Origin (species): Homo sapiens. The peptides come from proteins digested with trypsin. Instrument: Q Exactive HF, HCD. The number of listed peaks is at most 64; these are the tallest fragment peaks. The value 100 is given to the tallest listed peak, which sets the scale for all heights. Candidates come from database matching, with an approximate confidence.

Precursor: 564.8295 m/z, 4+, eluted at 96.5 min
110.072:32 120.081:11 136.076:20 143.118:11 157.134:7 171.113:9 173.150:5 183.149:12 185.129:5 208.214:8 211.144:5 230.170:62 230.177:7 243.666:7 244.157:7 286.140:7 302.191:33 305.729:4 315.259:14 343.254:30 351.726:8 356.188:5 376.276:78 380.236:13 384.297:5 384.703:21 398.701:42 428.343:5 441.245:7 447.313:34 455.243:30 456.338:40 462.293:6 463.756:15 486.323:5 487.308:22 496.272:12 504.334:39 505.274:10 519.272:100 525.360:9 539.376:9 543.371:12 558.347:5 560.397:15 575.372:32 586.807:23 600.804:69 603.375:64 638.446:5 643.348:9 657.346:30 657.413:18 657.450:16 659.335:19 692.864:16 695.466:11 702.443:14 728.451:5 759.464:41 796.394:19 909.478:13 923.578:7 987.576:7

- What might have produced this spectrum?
  (tmt)-HEYHLQYLALALAQK(tmt)
P(correct): 0.99
Could also be: none close

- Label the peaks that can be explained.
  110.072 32 Imm-H
120.081 11 none
136.076 20 Imm-Y
143.118 11 none
157.134 7 internal-LA-28
171.113 9 none
173.150 5 none
183.149 12 none
185.129 5 internal-LA
208.214 8 none
211.144 5 none
230.170 62 intact tag
230.177 7 none
243.666 7 none
244.157 7 y2-17^2+
286.140 7 none
302.191 33 none
305.729 4 none
315.259 14 none
343.254 30 none
351.726 8 none
356.188 5 none
376.276 78 y1
380.236 13 none
384.297 5 none
384.703 21 none
398.701 42 b4^2+
428.343 5 none
441.245 7 none
447.313 34 none
455.243 30 b5^2+
456.338 40 none
462.293 6 none
463.756 15 none
486.323 5 y2-18
487.308 22 y2-17
496.272 12 b2
504.334 39 y2
505.274 10 none
519.272 100 b6^2+
525.360 9 none
539.376 9 none
543.371 12 none
558.347 5 y3-17
560.397 15 none
575.372 32 y3
586.807 23 none
600.804 69 b7^2+
603.375 64 none
638.446 5 none
643.348 9 none
657.346 30 b8^2+
657.413 18 none
657.450 16 none
659.335 19 b3
692.864 16 b9^2+
695.466 11 none
702.443 14 none
728.451 5 none
759.464 41 none
796.394 19 b4
909.478 13 b5
923.578 7 none
987.576 7 none